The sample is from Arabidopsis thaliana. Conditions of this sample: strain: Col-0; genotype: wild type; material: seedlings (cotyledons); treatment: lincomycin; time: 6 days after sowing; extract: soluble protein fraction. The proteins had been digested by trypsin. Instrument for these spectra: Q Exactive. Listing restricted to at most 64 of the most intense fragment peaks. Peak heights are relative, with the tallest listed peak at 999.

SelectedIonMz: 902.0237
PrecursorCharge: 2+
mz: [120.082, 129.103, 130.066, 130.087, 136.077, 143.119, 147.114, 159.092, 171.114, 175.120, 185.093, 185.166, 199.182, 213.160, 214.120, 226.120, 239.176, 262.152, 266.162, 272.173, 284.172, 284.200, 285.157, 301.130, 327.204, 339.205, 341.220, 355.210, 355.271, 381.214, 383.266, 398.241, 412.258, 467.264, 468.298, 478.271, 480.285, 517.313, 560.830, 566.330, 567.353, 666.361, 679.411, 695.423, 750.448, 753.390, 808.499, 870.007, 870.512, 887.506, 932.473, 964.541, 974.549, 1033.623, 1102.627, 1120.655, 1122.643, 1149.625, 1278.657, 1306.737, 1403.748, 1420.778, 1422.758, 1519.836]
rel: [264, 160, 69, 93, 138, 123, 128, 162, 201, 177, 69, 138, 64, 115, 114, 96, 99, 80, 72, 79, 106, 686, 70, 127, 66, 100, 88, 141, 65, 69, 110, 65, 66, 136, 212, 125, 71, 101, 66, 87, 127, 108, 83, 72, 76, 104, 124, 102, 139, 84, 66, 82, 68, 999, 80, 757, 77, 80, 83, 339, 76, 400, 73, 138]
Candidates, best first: {"GLIVNWSPQLQVLAHK": "99%"}
PTMs: none | Formula: C84H135N23O21 | Calculated monoisotopic mass: 1802.0203 Da | Error: +7.0 ppm | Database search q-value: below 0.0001 | Neutral mass: 1802.033 Da | Stretches of unproven order: G1-L2, P8-Q9
Interpreted peaks:
147.114	y1
284.172	y2
355.210	y3
468.298	y4
567.353	y5
695.423	y6
808.499	y7
1033.623	y9
517.313	y9^2
1120.655	y10
560.830	y10^2
1306.737	y11
1420.778	y12
171.114	b2
284.200	b3
383.266	b4
129.103	y1-18
130.087	y1-17
266.162	y2-18
1102.627	y10-18
1403.748	y12-17
480.285	b5-17
666.361	b6-17
753.390	b7-17
143.119	a2
355.271	a4
185.093	internal-SP
185.166	internal-IV-28
213.160	internal-IV
214.120	internal-VN
226.120	internal-PQ
301.130	internal-NW
327.204	internal-IVN
339.205	internal-PQL
341.220	internal-LQV
412.258	internal-QVLA
467.264	internal-PQLQ
566.330	internal-PQLQV
159.092	imm(W)